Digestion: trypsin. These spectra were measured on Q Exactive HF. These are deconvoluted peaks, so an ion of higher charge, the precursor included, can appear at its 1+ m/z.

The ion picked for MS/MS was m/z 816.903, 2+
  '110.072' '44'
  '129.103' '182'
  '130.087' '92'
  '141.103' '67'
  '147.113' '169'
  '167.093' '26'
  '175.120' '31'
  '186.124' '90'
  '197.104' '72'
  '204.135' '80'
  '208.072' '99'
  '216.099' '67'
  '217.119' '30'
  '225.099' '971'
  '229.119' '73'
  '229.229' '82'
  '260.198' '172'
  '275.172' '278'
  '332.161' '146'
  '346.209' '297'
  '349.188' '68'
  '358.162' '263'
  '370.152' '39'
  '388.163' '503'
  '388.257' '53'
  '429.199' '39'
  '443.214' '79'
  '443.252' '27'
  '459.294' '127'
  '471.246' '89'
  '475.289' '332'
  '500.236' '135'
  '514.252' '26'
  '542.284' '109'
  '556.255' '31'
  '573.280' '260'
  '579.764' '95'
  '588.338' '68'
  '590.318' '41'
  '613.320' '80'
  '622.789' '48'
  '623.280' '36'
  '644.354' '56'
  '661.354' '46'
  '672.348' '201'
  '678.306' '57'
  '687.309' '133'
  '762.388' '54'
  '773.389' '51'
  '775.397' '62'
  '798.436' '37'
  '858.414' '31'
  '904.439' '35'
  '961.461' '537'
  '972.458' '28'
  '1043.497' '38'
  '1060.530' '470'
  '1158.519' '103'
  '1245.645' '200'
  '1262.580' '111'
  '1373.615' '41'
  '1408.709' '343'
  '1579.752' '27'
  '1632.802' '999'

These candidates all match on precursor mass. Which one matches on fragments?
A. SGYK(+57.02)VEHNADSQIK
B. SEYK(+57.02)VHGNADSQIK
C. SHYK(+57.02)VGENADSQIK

Choice C, SHYK(+57.02)VGENADSQIK.

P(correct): 0.90
Explained peaks:
| m/z | ion |
|---|---|
| 147.113 | y1 +K |
| 260.198 | y2 +I |
| 388.257 | y3 +Q |
| 475.289 | y4 +S |
| 590.318 | y5 +D |
| 661.354 | y6 +A |
| 775.397 | y7 +N |
| 904.439 | y8 +E |
| 961.461 | y9 +G |
| 1060.530 | y10 +V |
| 1245.645 | y11 +K(+57.02) |
| 1408.709 | y12 +Y |
| 773.389 | y13++ +H |
| 225.099 | b2 +SH |
| 388.163 | b3 +Y |
| 573.280 | b4 +K(+57.02) |
| 672.348 | b5 +V |
| 858.414 | b7 +GE |
| 972.458 | b8 +N |
| 1043.497 | b9 +A |
| 1158.519 | b10 +D |
| 579.764 | b10++ |
| 623.280 | b11++ +S |
| 1373.615 | b12 +Q |
| 687.309 | b12++ |
| 129.103 | y1-H2O |
| 130.087 | y1-NH3 |
| 370.152 | b3-H2O |
| 556.255 | b4-NH3 |
| 678.306 | b12-H2O++ |
| 197.104 | a2 |
| 644.354 | a5 |
| 1632.802 | parent |
| 216.099 | int(SQ) |
| 349.188 | int(YK(+57.02)) |
| 110.072 | imm H |